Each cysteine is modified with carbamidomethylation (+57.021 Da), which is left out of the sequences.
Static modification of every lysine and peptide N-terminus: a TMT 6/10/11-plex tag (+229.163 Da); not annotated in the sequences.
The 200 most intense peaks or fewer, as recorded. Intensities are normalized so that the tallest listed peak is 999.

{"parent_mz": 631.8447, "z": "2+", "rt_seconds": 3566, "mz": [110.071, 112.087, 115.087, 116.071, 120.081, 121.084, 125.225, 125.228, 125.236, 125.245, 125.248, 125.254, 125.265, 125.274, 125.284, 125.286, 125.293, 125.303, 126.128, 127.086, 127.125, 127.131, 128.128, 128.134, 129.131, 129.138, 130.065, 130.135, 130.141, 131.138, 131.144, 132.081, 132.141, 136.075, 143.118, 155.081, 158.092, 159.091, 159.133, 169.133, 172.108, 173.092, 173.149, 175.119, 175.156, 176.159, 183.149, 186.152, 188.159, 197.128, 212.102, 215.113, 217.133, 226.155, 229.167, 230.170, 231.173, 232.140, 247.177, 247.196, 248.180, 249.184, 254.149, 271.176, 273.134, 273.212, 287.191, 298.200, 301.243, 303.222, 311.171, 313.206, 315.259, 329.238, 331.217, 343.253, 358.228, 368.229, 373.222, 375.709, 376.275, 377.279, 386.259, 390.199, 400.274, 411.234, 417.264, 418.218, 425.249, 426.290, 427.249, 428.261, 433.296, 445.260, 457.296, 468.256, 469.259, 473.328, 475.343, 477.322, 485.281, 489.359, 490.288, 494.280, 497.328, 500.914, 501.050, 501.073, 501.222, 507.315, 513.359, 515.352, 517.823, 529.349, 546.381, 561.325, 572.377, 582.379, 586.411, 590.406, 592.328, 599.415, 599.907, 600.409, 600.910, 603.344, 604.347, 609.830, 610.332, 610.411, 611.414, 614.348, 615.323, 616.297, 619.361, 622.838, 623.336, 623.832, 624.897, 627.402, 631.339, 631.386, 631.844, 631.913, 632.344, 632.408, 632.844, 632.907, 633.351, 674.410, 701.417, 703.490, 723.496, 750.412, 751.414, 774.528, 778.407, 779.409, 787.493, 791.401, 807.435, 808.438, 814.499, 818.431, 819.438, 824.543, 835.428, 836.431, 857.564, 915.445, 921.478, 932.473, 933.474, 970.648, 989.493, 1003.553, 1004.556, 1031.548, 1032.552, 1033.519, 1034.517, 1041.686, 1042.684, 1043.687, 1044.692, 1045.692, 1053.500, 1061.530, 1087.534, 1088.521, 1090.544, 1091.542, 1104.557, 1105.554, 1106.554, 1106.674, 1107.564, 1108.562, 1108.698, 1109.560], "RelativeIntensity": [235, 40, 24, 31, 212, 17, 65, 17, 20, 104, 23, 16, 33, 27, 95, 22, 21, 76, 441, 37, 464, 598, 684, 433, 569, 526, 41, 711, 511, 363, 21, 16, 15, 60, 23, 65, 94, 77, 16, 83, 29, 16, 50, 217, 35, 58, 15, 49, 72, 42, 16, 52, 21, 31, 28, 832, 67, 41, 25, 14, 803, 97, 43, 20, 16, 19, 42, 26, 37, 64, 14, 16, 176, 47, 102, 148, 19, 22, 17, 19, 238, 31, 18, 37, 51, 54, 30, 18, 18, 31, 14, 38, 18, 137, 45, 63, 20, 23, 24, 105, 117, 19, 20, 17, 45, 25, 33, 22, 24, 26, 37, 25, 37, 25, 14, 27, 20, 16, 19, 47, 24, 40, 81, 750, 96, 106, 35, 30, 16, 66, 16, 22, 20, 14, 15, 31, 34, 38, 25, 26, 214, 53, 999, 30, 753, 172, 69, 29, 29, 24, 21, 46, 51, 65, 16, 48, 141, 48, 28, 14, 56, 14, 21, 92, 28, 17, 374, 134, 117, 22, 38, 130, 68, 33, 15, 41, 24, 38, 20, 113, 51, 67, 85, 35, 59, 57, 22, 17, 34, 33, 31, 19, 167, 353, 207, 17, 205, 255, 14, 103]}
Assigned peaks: 112.087 (imm R-NH3), 120.081 (imm F), 121.084 (imm F isotope), 126.128 (tag reporter), 127.125 (tag reporter), 127.131 (tag reporter), 128.128 (tag reporter), 128.134 (tag reporter), 129.131 (tag reporter), 129.138 (tag reporter), 130.135 (tag reporter), 130.141 (tag reporter), 131.138 (tag reporter), 131.144 (tag reporter), 132.141 (tag reporter isotope), 158.092 (y1-NH3+), 159.091 (imm W), 175.119 (y1+), 215.113 (y2-NH3+), 230.170 (cleaved tag), 231.173 (cleaved tag isotope), 232.140 (y2+), 254.149 (int GPV), 303.222 (a1+), 311.171 (int GPVG), 331.217 (b1+), 411.234 (y4-NH3+), 417.264 (a2+), 427.249 (b2-H2O+), 428.261 (y4+), 445.260 (b2+), 468.256 (y5-NH3+), 469.259 (y5-NH3+ isotope), 485.281 (y5+), 603.344 (a3+), 604.347 (a3+ isotope), 615.323 (y6-NH3+), 622.838 (precursor-H2O++), 623.336 (precursor-NH3++), 623.832 (precursor-NH3++ isotope), 631.844 (precursor++), 632.344 (precursor++ isotope), 632.844 (precursor++ 2nd isotope), 633.351 (precursor++ 3rd isotope), 750.412 (a4+), 751.414 (a4+ isotope), 778.407 (b4+), 779.409 (b4+ isotope), 807.435 (a5+), 808.438 (a5+ isotope), 818.431 (y7+), 819.438 (y7+ isotope), 835.428 (b5+), 836.431 (b5+ isotope), 915.445 (b6-NH3+), 932.473 (b6+), 933.474 (b6+ isotope), 1003.553 (a7+), 1004.556 (a7+ isotope), 1031.548 (b7+), 1032.552 (b7+ isotope)
Proposed peptides:
1. TNWFGPVGR (confidence 99%)
Mods: only the fixed ones; Formula: C56[13C]4H88N15[15N]O14; Share of listed intensity explained: 57%; Bond coverage: 7 of 8; Protein match: Dimethylglycine dehydrogenase (DMGDH, A0A8C5A398); Position in protein: 516-524; Measured neutral mass: 1261.675 Da

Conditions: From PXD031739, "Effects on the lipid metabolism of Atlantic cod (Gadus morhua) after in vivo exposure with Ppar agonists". The sample was sourced from Gadus morhua. Liver lysed in urea, trypsin digested, TMT 10-plex labelled, high-pH reversed-phase fractionated into 8 fractions, 2-hour nano-LC gradient, Q Exactive HF. The sample: material: liver. Protein digestion was performed with trypsin. Fragmentation used: HCD.